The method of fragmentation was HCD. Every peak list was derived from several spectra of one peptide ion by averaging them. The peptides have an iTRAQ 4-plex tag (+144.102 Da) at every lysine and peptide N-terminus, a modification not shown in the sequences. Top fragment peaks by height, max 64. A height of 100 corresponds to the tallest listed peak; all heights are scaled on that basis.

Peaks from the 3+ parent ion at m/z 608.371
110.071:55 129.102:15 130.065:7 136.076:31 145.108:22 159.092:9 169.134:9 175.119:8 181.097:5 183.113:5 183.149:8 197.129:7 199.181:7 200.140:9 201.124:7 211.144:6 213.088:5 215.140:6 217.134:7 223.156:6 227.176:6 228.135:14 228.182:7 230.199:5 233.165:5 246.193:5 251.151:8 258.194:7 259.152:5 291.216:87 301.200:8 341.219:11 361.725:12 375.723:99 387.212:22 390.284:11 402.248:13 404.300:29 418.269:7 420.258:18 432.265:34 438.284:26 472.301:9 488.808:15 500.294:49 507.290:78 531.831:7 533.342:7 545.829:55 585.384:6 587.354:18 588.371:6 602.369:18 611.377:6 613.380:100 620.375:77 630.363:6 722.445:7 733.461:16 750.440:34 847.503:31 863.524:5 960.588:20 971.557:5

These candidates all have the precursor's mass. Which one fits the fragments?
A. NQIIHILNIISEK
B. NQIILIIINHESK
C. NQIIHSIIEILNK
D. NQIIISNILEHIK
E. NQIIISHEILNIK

Select A (NQIIHILNIISEK). Matched b and y ions stand at 18 for A, 6 for B, 7 for C, 6 for D and 6 for E.

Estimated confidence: high, 99%
Peak identities: 291.22 = y1; 420.26 = y2; 507.29 = y3; 620.38 = y4; 733.46 = y5; 847.50 = y6; 960.59 = y7; 259.15 = b1; 387.21 = b2; 500.29 = b3; 613.38 = b4; 750.44 = b5; 375.72 = b5^2+; 863.52 = b6; 432.27 = b6^2+; 488.81 = b7^2+; 545.83 = b8^2+; 602.37 = b9^2+; 402.25 = y2-H2O; 472.30 = a3; 585.38 = a4; 722.45 = a5; 183.11 = internal-IS-H2O; 199.18 = internal-II-CO; 200.14 = internal-LN-CO; 201.12 = internal-IS; 223.16 = internal-IH-CO; 227.18 = internal-II; 228.14 = internal-LN; 251.15 = internal-IH; 341.22 = internal-ILN; 110.07 = immonium H; 145.11 = whole tag